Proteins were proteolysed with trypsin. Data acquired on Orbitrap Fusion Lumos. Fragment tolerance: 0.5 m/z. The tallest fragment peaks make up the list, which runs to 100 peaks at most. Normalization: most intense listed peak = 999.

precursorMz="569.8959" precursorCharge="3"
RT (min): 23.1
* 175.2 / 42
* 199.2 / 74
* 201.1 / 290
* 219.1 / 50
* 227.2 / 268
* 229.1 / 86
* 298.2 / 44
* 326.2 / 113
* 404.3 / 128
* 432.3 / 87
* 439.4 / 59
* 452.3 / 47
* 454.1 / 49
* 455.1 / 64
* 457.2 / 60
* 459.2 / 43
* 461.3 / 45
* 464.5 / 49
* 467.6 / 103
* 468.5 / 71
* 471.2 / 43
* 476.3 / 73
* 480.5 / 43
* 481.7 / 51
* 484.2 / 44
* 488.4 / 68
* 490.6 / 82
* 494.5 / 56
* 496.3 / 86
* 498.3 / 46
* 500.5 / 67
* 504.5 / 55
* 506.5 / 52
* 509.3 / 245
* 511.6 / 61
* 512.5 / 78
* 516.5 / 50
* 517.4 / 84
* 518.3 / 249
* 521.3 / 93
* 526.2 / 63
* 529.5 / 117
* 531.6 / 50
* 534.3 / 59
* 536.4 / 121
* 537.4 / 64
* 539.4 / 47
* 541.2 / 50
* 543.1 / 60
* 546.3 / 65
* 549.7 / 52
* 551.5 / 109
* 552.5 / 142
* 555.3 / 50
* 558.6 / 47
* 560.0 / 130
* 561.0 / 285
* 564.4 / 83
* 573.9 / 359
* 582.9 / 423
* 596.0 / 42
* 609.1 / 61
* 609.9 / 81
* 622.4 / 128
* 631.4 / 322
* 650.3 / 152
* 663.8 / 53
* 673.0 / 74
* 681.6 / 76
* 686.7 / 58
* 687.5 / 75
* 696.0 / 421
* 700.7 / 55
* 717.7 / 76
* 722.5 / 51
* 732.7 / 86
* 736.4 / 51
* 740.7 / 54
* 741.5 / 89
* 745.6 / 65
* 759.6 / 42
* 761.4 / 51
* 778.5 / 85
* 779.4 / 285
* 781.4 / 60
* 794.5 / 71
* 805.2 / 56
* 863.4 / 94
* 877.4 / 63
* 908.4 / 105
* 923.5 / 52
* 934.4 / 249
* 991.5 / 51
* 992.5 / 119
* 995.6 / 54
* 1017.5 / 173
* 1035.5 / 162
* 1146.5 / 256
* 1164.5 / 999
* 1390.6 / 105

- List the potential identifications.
  GDHEHGDDATEPEVEA
How sure: 99%
Also possible: nothing close

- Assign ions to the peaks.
  201.1: y_2-H2O
219.1: y_2
432.3: b_8++
439.4: b_4
467.6: b_9++
509.3: b_10-H2O++
518.3: b_10++
573.9: b_11-H2O++
582.9: b_11++
622.4: b_12-H2O++
631.4: b_12++
696.0: b_13++
745.6: b_14++
863.4: b_8
934.4: b_9
1017.5: b_10-H2O
1035.5: b_10
1146.5: b_11-H2O
1164.5: b_11
1390.6: b_13

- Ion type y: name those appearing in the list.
  y2.

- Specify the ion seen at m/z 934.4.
  Peak m/z 934.4 -> b_9: the first 9 residues (GDHEHGDDA), charge 1+.